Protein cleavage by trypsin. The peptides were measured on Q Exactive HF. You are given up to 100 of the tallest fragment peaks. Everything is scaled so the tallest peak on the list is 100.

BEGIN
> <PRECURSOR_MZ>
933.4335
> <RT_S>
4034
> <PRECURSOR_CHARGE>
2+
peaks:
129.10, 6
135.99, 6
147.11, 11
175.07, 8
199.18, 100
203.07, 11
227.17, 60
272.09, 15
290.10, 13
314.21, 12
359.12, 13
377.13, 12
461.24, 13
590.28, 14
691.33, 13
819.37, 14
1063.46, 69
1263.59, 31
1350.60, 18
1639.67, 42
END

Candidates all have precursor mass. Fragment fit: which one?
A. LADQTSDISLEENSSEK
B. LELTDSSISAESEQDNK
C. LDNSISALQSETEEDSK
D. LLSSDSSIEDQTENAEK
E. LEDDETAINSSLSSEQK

D
b and y ions matched to peaks: 1 for A, 1 for B, 2 for C, 11 for D and 1 for E.

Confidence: 0.99
Matched peaks: y1-H2O = 129.10 | y1 = 147.11 | int. SS = 175.07 | a2 = 199.18 | int. SD = 203.07 | b2 = 227.17 | int. SSD-H2O = 272.09 | int. SSD = 290.10 | b3 = 314.21 | int. SSDS = 377.13 | y4 = 461.24 | y5 = 590.28 | y6 = 691.33 | y7 = 819.37 | y9 = 1063.46 | y11 = 1263.59 | y12 = 1350.60 | y15 = 1639.67